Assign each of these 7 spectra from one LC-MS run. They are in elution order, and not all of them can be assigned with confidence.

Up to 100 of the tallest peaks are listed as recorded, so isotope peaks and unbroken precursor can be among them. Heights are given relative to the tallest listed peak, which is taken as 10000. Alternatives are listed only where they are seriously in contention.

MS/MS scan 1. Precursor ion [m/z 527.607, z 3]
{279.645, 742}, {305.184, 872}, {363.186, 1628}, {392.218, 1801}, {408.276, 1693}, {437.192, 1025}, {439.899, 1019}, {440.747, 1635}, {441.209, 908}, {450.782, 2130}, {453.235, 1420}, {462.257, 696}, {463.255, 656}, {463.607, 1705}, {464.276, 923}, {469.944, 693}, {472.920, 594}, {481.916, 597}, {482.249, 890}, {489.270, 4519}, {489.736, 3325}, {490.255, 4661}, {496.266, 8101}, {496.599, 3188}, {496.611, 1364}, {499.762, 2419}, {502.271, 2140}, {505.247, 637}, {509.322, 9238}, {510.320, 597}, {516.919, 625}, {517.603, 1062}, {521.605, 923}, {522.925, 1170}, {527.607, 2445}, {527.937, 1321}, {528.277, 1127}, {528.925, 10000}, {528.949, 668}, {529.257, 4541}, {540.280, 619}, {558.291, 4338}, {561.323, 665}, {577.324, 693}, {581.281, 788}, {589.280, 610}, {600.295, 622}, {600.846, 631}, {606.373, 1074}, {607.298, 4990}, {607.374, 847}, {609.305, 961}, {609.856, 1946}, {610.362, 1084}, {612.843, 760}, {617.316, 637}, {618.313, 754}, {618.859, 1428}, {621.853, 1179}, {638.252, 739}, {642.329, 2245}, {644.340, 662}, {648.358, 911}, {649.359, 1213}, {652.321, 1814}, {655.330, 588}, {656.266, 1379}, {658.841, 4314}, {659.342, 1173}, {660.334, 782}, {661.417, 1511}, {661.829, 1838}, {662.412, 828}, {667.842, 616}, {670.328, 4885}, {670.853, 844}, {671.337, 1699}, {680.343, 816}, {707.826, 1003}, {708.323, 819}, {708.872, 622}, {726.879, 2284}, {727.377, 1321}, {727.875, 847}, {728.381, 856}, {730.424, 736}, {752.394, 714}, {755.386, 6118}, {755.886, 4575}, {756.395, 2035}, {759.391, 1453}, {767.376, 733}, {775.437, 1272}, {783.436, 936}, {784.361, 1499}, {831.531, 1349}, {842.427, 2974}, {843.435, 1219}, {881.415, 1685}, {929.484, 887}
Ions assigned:
363.186	y3
462.257	y4
496.266	b6
499.762	y10^2
521.605	precursor-H2O^3
527.607	precursor^3
561.323	y5
642.329	a8
648.358	y6
652.321	b8-H2O
670.328	b8
671.337	b8 13C
726.879	y15^2
727.377	y15^2 13C
727.875	y15^2 13C2
728.381	y15^2 13C3
755.386	y16^2
755.886	y16^2 13C
756.395	y16^2 13C2
767.376	b9
ID: AGGGRPSSPS[-18.0106]PSVVSEK
Match confidence: fair, 80%
Could also be: AGGGRPSSPSPS[-18.0106]VVSEK (speculative, 5%)
These differ only in where the modification sits.

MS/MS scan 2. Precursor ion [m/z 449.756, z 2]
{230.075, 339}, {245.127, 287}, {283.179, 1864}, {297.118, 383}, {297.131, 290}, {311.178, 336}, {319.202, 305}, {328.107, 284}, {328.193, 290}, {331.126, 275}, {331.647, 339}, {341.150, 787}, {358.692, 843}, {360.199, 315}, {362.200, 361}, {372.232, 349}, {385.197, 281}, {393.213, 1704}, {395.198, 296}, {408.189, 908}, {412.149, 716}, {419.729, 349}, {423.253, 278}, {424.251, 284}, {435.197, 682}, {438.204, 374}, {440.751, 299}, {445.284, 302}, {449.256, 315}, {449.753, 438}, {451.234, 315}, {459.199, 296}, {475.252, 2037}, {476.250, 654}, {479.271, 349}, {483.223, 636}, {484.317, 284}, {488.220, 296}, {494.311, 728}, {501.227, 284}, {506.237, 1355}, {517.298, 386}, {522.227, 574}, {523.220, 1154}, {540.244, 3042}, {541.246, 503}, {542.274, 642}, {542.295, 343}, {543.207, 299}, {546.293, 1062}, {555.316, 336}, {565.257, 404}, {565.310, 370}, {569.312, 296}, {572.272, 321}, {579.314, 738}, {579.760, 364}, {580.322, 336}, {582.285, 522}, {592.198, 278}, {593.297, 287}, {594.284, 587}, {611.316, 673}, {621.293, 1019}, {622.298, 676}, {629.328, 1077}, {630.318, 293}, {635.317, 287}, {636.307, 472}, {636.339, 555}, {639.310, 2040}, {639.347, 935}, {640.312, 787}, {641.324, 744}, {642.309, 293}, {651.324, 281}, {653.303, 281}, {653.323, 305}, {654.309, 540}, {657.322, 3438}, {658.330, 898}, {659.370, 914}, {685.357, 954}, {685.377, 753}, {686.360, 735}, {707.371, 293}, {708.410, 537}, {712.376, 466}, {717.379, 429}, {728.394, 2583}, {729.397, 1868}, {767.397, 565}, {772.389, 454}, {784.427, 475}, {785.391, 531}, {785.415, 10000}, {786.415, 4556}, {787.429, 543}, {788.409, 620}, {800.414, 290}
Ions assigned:
393.213	y8^2
424.251	b5
440.751	precursor-H2O^2
449.753	precursor^2
475.252	y4
546.293	y5
611.316	y6-H2O
629.328	y6
635.317	b7-H2O
636.307	b7-NH3
653.323	b7
728.394	y7
729.397	y7 13C
767.397	y8-H2O
785.415	y8
786.415	y8 13C
ID: LGVT[-18.0106]ANDVK
Match confidence: good, 90%
Could also be: none

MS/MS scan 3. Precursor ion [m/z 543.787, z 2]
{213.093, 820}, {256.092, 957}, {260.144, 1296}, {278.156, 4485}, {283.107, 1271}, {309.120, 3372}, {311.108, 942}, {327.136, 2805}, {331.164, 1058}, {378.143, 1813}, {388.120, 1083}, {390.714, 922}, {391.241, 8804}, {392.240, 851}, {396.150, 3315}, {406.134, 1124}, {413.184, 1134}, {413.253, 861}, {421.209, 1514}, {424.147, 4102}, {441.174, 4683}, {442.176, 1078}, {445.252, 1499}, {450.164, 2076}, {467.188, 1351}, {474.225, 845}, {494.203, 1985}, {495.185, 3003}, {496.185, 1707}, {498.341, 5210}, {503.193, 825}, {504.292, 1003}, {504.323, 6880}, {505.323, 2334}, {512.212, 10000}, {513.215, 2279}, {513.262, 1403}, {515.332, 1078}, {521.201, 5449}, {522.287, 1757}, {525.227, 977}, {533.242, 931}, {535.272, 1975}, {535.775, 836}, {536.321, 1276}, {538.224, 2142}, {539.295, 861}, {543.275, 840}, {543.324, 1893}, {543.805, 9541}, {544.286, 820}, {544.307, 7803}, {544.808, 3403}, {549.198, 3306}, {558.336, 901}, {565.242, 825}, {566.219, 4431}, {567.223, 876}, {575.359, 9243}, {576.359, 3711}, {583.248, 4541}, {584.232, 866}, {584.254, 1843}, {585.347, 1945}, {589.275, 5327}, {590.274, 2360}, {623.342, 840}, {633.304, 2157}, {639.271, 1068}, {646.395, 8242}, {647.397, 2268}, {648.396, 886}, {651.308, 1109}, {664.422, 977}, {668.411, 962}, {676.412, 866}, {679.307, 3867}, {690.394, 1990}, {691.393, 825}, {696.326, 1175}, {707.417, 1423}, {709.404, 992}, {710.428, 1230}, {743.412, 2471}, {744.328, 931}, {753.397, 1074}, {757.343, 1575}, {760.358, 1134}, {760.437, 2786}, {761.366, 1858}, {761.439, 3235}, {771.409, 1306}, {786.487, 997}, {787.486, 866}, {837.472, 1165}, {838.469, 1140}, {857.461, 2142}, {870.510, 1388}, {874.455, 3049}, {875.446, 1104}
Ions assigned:
260.144	y2-H2O
278.156	y2
309.120	b3-H2O
327.136	b3
391.241	y3
392.240	y3 13C
424.147	b4-NH3
441.174	b4
442.176	b4 13C
494.203	b5-H2O
495.185	b5-NH3
496.185	b5-NH3 13C
504.323	y4
505.323	y4 13C
512.212	b5
513.215	b5 13C
535.272	precursor-NH3^2
535.775	precursor-NH3^2 13C
558.336	y5-NH3
565.242	b6-H2O
566.219	b6-NH3
567.223	b6-NH3 13C
575.359	y5
576.359	y5 13C
583.248	b6
584.254	b6 13C
646.395	y6
647.397	y6 13C
648.396	y6 13C2
679.307	b7-NH3
696.326	b7
743.412	y7-NH3
760.437	y7
857.461	y8-NH3
ID: [-18.0106]-ETNNAAIIMK
Match confidence: fair, 75%
Could also be: none

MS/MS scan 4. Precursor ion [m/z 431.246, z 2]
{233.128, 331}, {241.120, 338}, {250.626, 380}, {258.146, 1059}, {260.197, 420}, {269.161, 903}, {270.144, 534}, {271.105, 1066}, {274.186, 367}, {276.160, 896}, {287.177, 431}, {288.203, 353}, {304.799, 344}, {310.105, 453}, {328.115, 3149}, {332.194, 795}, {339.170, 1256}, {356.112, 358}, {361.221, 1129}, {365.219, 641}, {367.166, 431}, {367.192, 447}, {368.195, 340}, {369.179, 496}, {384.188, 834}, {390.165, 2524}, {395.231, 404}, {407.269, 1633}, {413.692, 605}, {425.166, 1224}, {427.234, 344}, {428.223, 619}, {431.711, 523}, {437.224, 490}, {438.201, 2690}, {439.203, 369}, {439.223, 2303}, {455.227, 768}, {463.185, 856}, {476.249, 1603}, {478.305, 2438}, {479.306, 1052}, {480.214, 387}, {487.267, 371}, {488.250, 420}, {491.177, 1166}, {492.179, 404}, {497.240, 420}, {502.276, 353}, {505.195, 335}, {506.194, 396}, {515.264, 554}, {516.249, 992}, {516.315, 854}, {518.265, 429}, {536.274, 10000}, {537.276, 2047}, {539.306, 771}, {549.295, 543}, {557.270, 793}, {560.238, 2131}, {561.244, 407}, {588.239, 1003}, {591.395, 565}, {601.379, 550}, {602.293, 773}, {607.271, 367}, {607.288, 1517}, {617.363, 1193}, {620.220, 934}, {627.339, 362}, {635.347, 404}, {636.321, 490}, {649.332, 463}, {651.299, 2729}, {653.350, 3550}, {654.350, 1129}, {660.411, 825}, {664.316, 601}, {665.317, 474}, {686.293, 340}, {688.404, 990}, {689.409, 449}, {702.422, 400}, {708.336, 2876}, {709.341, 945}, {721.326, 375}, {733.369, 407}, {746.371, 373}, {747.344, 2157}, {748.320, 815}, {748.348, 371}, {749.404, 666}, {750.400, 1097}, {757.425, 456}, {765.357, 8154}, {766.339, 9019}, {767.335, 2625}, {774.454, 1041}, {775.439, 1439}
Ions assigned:
260.197	y2
271.105	b3
367.166	b4-NH3
384.188	b4
407.269	y3
427.234	a5
437.224	b5-H2O
438.201	b5-NH3
439.203	b5-NH3 13C
455.227	b5
478.305	y4
479.306	y4 13C
591.395	y5
602.293	b6
660.411	y6
757.425	y7-NH3
774.454	y7
ID: SNS[-18.0106]LAFIK
Match confidence: speculative, 30%
Could also be: S[-18.0106]NSLAFIK (speculative, 5%)
These differ only in where the modification sits.

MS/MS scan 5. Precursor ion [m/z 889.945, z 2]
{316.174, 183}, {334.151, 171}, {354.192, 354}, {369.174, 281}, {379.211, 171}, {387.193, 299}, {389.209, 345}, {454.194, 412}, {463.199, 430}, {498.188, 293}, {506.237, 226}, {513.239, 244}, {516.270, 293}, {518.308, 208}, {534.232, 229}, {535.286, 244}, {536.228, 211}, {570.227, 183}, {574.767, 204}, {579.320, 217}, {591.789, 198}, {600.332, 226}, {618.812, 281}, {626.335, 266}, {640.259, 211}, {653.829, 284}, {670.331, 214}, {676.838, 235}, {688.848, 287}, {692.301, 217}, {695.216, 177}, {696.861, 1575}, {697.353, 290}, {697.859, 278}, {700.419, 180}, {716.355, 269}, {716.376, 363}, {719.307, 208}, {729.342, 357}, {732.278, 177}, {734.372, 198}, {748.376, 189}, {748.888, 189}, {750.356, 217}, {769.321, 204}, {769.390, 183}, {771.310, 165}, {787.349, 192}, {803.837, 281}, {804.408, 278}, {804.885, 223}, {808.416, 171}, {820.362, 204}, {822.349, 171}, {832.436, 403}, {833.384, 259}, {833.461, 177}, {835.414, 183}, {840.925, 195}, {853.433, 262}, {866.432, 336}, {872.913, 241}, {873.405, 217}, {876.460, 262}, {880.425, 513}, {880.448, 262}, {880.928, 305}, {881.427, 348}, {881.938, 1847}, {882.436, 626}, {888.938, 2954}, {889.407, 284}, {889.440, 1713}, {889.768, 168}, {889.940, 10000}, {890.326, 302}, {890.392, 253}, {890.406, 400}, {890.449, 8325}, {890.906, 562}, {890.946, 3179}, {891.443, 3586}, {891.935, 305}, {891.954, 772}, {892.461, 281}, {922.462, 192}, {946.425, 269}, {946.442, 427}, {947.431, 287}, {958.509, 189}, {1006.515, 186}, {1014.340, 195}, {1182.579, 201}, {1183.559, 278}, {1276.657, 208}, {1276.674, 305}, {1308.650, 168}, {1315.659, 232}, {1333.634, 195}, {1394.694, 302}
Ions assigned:
369.174	b4-H2O
379.211	internal HVAA
387.193	b4
389.209	y3
518.308	internal PLHVA
579.320	b6-H2O
591.789	y10^2
696.861	y12^2
716.376	b7-H2O
734.372	b7
787.349	y6-NH3
832.436	y15^2
833.461	b8
946.442	y8
1182.579	y10
ID: [+27.9949]-SGLTPLHVAAHYDNQK
Match confidence: tentative, 55%
Could also be: S[+27.9949]GLTPLHVAAHYDNQK (speculative, 35%)
These differ only in where the modification sits.

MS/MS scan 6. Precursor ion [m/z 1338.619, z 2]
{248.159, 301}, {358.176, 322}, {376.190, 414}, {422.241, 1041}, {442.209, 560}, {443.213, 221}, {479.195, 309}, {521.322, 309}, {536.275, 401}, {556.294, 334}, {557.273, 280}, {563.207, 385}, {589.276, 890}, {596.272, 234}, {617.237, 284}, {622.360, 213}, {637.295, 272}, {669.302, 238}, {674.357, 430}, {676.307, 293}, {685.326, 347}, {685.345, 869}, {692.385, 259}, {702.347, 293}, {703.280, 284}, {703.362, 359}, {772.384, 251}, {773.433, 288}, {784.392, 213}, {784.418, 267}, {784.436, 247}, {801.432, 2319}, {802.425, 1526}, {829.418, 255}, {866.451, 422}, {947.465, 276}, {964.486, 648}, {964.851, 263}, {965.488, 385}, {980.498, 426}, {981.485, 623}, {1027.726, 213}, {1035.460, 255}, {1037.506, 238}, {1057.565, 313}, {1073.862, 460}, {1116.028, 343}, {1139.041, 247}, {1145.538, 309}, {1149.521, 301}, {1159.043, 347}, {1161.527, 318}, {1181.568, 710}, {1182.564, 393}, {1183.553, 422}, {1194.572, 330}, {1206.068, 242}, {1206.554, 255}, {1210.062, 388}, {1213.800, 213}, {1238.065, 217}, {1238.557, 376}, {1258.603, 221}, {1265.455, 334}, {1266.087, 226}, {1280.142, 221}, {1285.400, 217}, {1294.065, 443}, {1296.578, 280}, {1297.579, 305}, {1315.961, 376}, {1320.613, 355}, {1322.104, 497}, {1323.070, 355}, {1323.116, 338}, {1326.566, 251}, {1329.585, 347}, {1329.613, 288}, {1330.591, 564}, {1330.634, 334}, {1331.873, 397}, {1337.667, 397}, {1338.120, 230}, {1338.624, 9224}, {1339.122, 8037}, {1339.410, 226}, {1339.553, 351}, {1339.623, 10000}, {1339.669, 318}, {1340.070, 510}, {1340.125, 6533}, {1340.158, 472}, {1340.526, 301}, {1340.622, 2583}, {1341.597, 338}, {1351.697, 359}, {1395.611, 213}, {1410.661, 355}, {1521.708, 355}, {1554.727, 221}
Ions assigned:
422.241	y3
442.209	b4
443.213	b4 13C
589.276	b5
622.360	y5
685.326	b6-NH3
702.347	b6
773.433	a7
784.392	b7-NH3
801.432	b7
947.465	b8-NH3
964.486	b8
965.488	b8 13C
980.498	y8
1037.506	y9
1181.568	y11
1182.564	y11 13C
1296.578	y12
1297.579	y12 13C
1329.613	precursor-H2O^2
1338.624	precursor^2
1339.122	precursor^2 13C
1339.623	precursor^2 13C2
1340.125	precursor^2 13C3
1521.708	y14-NH3
ID: ANQQFLVYC[+71.0371]EIDGSGN[+0.9840]GWTVFQK
Match confidence: tentative, 50%
Could also be: none

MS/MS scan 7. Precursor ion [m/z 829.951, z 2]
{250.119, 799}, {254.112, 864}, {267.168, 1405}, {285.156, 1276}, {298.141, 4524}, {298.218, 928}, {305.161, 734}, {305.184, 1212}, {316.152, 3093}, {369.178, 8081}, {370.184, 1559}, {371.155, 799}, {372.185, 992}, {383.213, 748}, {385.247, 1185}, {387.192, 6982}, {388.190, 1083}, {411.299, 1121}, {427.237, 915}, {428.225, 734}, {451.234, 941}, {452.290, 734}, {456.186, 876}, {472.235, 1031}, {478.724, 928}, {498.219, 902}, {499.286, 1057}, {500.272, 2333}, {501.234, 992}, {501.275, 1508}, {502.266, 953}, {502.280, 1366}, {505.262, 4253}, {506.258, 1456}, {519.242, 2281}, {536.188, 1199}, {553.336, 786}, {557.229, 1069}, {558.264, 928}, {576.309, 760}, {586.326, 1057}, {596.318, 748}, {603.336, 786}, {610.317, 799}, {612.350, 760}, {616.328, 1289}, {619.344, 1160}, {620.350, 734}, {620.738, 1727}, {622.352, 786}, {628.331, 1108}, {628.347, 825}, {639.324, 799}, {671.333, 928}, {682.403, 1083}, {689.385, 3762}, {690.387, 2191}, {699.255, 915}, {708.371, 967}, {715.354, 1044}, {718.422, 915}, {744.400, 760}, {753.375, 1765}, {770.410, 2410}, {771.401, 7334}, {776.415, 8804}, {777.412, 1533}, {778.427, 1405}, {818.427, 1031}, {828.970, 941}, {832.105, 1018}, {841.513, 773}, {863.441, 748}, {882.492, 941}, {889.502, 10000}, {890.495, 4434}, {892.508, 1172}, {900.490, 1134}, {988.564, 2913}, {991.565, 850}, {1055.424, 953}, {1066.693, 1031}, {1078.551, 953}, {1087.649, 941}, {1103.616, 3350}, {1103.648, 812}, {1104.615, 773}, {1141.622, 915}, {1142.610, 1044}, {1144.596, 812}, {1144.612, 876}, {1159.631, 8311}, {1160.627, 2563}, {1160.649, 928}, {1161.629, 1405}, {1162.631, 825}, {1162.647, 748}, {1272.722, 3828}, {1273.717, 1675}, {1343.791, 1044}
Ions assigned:
285.156	internal LGN
298.141	b3-H2O
305.184	y3
316.152	b3
369.178	b4-H2O
370.184	b4-H2O 13C
385.247	internal LSAL
387.192	b4
500.272	b5
501.275	b5 13C
505.262	y5
628.347	y13-NH3^2
671.333	b7
689.385	y7
690.387	y7 13C
753.375	b8-NH3
770.410	b8
776.415	y8
777.412	y8 13C
889.502	y9
988.564	y10
1141.622	y12-H2O
1142.610	y12-NH3
1159.631	y12
1160.627	y12 13C
1161.629	y12 13C2
1162.631	y12 13C3
1272.722	y13
1273.717	y13 13C
ID: [+27.9949]-SLSALGNVISALAEGTK
Match confidence: good, 90%
Could also be: none

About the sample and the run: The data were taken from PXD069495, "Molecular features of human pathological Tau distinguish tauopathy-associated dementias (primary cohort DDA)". The sample was taken from Homo sapiens. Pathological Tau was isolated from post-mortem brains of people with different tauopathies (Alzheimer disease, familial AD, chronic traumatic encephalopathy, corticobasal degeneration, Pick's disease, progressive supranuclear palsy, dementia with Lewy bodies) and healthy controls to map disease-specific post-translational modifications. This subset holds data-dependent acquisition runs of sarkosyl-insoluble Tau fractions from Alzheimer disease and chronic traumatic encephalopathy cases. Conditions of this sample: material: cerebral cortex; clinical group: chronic traumatic encephalopathy; extract: sarkosyl-insoluble fraction. The protein sample was treated with trypsin for digestion. Note that the instrument was timsTOF Pro.